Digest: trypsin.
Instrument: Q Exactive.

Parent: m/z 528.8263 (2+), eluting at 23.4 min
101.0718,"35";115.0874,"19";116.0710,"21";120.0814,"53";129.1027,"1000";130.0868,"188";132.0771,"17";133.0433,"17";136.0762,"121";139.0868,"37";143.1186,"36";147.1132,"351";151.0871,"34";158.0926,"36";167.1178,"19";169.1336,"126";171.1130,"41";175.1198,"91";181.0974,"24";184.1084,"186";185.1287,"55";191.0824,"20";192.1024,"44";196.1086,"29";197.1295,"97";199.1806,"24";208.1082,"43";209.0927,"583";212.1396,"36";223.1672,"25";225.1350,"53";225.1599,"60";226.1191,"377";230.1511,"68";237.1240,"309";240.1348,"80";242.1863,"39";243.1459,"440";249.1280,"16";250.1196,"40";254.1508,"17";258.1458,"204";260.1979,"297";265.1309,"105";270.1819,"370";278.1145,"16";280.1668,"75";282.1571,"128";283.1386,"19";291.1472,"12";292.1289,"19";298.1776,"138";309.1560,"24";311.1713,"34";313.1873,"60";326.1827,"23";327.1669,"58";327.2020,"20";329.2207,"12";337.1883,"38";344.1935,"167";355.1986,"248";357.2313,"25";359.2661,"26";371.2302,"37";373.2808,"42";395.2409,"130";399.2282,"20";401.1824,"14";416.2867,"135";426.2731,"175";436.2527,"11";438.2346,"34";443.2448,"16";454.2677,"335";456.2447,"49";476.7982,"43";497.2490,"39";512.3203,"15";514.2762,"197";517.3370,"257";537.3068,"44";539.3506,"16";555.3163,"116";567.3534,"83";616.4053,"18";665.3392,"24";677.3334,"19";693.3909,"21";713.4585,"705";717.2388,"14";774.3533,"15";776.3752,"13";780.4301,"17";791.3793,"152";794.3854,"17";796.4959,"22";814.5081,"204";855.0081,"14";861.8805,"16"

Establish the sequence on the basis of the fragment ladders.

The precursor at m/z 528.8263, charge 2+, has a neutral mass of 1055.638 Da.

Here is the y series, read from the C-terminus and starting from water plus a proton (19.018):
y1 147.1132: +128.0954 = K
y2 260.1979: +113.0847 = L/I
y3 359.2661: +99.0682 = V
y4 416.2867: +57.0206 = G
y5 517.3370: +101.0503 = T
y6 616.4053: +99.0683 = V
y7 713.4585: +97.0532 = P
y8 814.5081: +101.0496 = T
Remainder from the last y ion to MH+: 242.14 = possibly E + L/I, or K + N

b ladder as read from the N-terminus, with a proton (1.007) as the base:
b2 243.1459: +242.1386 = possibly E + L/I, or K + N
b3 344.1935: +101.0476 = T

Together the steps give [242.1386 Da]TPVTGVLK, with each open stretch written as its mass. L = Leu or Ile.

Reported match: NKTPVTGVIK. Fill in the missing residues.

The gap of 242.1386 is NK, calculated 242.138.
Total: 1055.634 Da calculated, 1055.638 Da from the precursor.

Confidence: 99%
Ions assigned:
* 129.1027 = y1-H2O
* 713.4585 = y7
* 243.1459 = b2
* 226.1191 = b2-NH3
* 270.1819 = int(GVI)
* 147.1132 = y1
* 454.2677 = int(PVTGV)
* 260.1979 = y2
* 517.3370 = y5
* 355.1986 = int(PVTG)
* 814.5081 = y8
* 258.1458 = int(VTG)
* 130.0868 = y1-NH3
* 426.2731 = int(KTPV)
* 344.1935 = b3
* 298.1776 = int(TPV)
* 416.2867 = y4
* 567.3534 = int(PVTGVI)
* 240.1348 = int(VTG-H2O)
* 280.1668 = int(TPV-H2O)
* 327.1669 = b3-NH3
* 225.1350 = b2-H2O
* 242.1863 = y2-H2O
* 371.2302 = int(TGVI)
* 359.2661 = y3
* 357.2313 = y7^2
* 326.1827 = b3-H2O
* 796.4959 = y8-H2O
* 327.2020 = int(KTP)
* 399.2282 = b8^2
* 616.4053 = y6
* 780.4301 = b8-NH3